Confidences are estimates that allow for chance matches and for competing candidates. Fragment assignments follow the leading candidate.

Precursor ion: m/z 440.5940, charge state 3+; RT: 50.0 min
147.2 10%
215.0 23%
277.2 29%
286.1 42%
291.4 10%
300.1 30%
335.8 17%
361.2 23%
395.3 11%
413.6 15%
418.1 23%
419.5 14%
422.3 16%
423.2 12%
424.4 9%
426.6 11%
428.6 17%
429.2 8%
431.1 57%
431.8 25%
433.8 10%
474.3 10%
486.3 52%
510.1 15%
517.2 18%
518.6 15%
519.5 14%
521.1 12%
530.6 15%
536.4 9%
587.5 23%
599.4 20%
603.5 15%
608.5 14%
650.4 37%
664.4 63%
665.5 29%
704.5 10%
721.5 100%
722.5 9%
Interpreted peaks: {"y1": 147.2, "b6-H2O^2+": 291.4, "b6^2+": 300.1, "b7^2+": 335.8, "y6^2+": 361.2, "y7^2+": 418.1, "b4": 429.2, "b9^2+": 474.3, "b5": 486.3, "y4": 536.4, "b11^2+ or y11-H2O^2+": 587.5, "b6": 599.4, "y5": 650.4, "y6": 721.5, "y6 M+1": 722.5}
Proposed sequence: KATQGLANYILK
Confidence: 99%
Could also be: none in contention
Monoisotopic mass: 1318.7609 Da
Mass error: -0.5 ppm
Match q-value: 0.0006
Protein match: Phosphoglucomutase (SAMN02745229_04039, A0A1M6G7G0)
Observed mass: 1318.760 Da
Order not shown by the fragments: K1-Q4

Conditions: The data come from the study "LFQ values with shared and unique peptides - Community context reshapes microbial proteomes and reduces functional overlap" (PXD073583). The sample: medium: YCFA medium. Protein digestion was performed with trypsin. MS2 fragmentation method: CID. The fragment scans are low resolution (about ±0.5 m/z).